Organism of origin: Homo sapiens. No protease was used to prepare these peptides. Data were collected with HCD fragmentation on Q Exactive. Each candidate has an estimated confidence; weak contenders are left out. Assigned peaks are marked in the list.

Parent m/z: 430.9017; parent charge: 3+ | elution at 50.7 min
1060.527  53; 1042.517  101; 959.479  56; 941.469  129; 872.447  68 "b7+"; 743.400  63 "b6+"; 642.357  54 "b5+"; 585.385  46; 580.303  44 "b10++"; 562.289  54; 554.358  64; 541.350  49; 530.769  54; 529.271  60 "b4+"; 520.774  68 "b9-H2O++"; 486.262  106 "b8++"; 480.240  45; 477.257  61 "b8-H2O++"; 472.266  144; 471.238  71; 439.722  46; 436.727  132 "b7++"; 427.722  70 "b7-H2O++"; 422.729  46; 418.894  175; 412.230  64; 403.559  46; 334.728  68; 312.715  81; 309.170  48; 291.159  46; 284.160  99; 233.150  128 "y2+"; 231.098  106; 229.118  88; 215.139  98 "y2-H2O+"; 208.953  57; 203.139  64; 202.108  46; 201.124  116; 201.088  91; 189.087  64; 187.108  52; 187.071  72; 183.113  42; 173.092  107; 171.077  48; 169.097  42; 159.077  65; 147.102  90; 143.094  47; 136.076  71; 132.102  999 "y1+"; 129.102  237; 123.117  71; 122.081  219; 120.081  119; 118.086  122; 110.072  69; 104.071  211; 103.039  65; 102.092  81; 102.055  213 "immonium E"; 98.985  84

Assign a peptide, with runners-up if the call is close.
1. REKDLTEVSTL (0.99)

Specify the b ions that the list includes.
b4, b5, b6, b7, b8 and b10.

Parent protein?
DCC-interacting protein 13-beta (APPL2, Q8NEU8), residues 119 to 129.

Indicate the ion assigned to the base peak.
The identity of the m/z 132.102 peak is y1+: the last residue (L), charge 1+.

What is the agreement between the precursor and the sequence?
From the calculated m/z, 430.9015, an error of +0.4 ppm follows.